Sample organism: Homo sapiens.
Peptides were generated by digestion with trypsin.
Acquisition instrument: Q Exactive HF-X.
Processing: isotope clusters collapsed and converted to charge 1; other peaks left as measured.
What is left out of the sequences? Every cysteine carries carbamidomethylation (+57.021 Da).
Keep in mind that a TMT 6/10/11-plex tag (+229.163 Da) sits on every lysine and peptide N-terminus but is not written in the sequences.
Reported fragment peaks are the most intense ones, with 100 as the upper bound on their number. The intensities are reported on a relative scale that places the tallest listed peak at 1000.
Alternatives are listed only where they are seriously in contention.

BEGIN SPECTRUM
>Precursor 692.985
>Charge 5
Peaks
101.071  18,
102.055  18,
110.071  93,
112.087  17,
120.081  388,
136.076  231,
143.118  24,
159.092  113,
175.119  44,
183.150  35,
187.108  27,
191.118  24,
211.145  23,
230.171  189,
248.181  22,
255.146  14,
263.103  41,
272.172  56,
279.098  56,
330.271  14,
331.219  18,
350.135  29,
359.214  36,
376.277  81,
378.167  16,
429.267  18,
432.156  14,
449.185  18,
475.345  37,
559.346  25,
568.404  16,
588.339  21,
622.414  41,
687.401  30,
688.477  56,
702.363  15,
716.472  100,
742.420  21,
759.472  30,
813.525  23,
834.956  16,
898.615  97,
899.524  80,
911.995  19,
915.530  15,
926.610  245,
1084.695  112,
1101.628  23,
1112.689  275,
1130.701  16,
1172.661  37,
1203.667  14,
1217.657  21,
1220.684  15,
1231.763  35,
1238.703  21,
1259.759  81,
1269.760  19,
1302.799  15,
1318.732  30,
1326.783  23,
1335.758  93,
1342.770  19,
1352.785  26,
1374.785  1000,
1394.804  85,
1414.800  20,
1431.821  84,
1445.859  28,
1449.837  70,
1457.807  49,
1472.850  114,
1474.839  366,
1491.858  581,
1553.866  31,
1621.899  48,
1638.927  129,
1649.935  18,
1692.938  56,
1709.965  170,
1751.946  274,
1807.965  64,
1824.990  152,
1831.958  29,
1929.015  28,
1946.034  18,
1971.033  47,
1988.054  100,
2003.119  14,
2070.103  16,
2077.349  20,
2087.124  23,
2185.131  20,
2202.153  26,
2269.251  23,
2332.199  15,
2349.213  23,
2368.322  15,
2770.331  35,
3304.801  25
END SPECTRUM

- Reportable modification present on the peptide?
  No modifications to list.

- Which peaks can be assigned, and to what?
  {"y1 +R": 175.119, "y2 +P": 272.172, "y7": 899.524, "y11": 1394.804, "y12 +P": 1491.858, "y13 +F": 1638.927, "y14 +A": 1709.965, "y15 +D": 1824.990, "y16 +Y": 1988.054, "y17 +V": 2087.124, "y18 +D": 2202.153, "y19 +F": 2349.213, "b1 +E": 359.214, "b2 +K": 716.472, "b3 +P": 813.525, "b4 +L": 926.610, "b5 +W": 1112.689, "b6 +F": 1259.759, "b7 +D": 1374.785, "b10 +VYD": 1751.946, "b11++ +A": 911.995, "y2-NH3": 255.146, "y12-NH3": 1474.839, "y13-NH3": 1621.899, "y14-NH3": 1692.938, "y15-NH3": 1807.965, "y16-NH3": 1971.033, "y17-NH3": 2070.103, "y18-NH3": 2185.131, "y19-NH3": 2332.199, "a1": 331.219, "a2": 688.477, "a4": 898.615, "a5": 1084.695, "a6": 1231.763, "PL-CO internal": 183.150, "PL internal": 211.145, "FD internal": 263.103, "YD internal": 279.098, "YDA internal": 350.135, "DVY internal": 378.167, "WFD internal": 449.185, "KPL internal": 568.404, "Q immonium": 101.071, "E immonium": 102.055, "R-NH3 immonium": 112.087, "F immonium": 120.081, "Y immonium": 136.076, "W immonium": 159.092, "cleaved tag": 230.171}

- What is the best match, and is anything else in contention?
  EKPLWFDVYDAFPPLREPVFQRPR (prob. 0.99)

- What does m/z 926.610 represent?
  The peak at m/z 926.610 comes from b4, that is, the first 4 residues (EKPL), charge 1+.

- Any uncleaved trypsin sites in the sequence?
  Yes, 1; the enzyme did not cut after R16.

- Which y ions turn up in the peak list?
  y1, y2, y7, y11, y12, y13, y14, y15, y16, y17, y18 and y19.

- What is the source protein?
  Small ribosomal subunit protein mS23 (MRPS23, Q9Y3D9), residues 27 to 50.